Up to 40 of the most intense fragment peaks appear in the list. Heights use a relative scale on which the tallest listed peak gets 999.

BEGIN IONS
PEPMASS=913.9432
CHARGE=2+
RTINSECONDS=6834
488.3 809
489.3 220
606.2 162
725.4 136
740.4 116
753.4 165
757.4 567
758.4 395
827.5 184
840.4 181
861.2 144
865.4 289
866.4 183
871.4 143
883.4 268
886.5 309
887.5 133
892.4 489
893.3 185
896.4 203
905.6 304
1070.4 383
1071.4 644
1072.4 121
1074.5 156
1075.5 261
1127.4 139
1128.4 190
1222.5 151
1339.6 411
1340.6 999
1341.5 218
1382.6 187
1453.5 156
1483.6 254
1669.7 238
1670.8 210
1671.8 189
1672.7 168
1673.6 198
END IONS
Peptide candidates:
#1 [TMT6plex]-DTC[Carbamidomethyl]FSTEGPN[Deamidated]LVTR, probability 0.99
Molecular formula: C74[13C]4H124N19[15N]O28S; Matched intensity: 36%; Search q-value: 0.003; Taxon: Mus musculus; Residues the ladder does not order: D1-C3, P9-N10, L11-R14
Ion assignments: 488.3 y4; 757.4 y7; 1339.6 b10; 1070.4 b7; 886.5 y8; 489.3 y4 M+1; 840.4 b5; 753.4 b4; 606.2 b3; 1074.5 y10; 1127.4 b8; 725.4 a4; 887.5 y8 M+1; 740.4 y7-NH3

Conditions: Sample organism: Mus musculus. The peptides result from digestion with trypsin. MS/MS on Orbitrap Fusion Lumos, fragmentation by CID. MS2 resolution: low (0.5 m/z tolerance).